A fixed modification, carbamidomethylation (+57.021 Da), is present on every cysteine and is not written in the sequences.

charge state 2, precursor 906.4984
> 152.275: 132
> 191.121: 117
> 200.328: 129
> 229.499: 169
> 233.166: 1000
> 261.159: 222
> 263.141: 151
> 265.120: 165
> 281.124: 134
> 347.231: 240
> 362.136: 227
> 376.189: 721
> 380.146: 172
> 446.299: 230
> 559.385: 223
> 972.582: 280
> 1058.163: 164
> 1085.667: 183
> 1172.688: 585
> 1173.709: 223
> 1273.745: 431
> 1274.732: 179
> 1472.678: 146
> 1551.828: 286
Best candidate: FIDYTSLNDALIVSIK
Est. probability: 0.99
Mods: none | Calculated mass: 1810.9717 Da | Mass error: +5.8 ppm | Intensity explained: 76%
What each peak is:
347.231: y3
446.299: y4
559.385: y5
972.582: y9
1085.667: y10
1172.688: y11
1273.745: y12
1551.828: y14
261.159: b2
376.189: b3
233.166: a2
265.120: int YT
362.136: int DYT-H2O
380.146: int DYT

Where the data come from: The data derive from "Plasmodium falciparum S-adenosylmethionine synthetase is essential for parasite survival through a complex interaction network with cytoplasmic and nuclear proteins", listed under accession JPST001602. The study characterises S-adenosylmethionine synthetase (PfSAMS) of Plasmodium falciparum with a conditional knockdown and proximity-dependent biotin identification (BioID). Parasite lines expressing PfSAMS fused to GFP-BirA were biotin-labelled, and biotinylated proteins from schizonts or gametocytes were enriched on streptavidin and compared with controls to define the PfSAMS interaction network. The sample: organism: Plasmodium falciparum; strain: NF54; extract: streptavidin pull-down of biotinylated proteins; method: nanoLC-MS/MS Orbitrap Exploris 480 DDA positive mode. The digesting enzyme was trypsin. Fragmentation used: HCD.